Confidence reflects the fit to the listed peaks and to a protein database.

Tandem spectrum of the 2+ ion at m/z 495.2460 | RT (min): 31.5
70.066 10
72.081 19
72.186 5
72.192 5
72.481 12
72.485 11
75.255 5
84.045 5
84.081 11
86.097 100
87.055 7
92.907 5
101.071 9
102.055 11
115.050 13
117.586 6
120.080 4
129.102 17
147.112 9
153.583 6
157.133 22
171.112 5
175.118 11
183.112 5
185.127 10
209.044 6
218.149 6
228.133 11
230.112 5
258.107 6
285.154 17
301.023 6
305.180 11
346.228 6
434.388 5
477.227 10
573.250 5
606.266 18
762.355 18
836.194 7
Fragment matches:
147.11  y1
218.15  y2
305.18  y3
477.23  y5
606.27  y6
762.36  y8
115.05  b1
228.13  b2
285.15  b3
129.10  y1-H2O
230.11  y5-H2O(2+)
87.06  a1
171.11  internal IG
72.08  imm. V
84.05  imm. E-H2O
84.08  imm. K-NH3
86.10  imm. L/I
102.06  imm. E
Peptide: (+43.01)-AIGVEGDSAK, 0.85
Modified residues: carbamylation on the N-terminus | Explained intensity: 64% | From protein: Putative Ferredoxin-NADP(+) reductase (NITMOv2_2087, A0A0K2GCC5) | Position in protein: 111-120 | Residues whose order the peaks leave open: G6-D7

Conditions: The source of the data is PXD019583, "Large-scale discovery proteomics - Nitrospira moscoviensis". The material is from Nitrospira moscoviensis. Sample conditions: run type: fraction series; strain: M-1; genome: NZ_CP011801.1; material: cells; medium: NOB mineral salts medium with nitrite; setting: membrane bioreactor, steady state; extract: soluble protein fraction, high pH reversed-phase fractionated; fraction: high pH fraction 1. Protein cleavage by trypsin. Instrument of acquisition: Q Exactive.